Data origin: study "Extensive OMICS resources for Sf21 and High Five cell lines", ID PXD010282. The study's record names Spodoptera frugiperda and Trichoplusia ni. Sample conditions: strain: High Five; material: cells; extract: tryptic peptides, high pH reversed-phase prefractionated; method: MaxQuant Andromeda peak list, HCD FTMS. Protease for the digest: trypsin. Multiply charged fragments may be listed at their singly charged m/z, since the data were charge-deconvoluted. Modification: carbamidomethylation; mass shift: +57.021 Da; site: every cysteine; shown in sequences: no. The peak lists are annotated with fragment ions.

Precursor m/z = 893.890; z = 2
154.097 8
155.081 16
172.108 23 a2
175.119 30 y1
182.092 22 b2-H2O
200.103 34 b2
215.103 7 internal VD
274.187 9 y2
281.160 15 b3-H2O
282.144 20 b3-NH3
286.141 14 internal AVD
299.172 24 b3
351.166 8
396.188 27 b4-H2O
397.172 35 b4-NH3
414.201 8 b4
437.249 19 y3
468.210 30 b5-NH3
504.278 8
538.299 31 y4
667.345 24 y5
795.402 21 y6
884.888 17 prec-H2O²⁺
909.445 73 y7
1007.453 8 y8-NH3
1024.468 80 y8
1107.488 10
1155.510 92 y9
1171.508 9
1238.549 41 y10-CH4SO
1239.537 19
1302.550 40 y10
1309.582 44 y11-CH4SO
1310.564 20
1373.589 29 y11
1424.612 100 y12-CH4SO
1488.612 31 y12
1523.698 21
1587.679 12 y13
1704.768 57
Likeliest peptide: QAVDAM(+15.99)MDNQETYVR
Match confidence: leaning
Competing matches: QAVDAMM(+15.99)DNQETYVR (doubtful)
Same sequence; the site is what is uncertain.
Precursor neutral mass: 1785.765 Da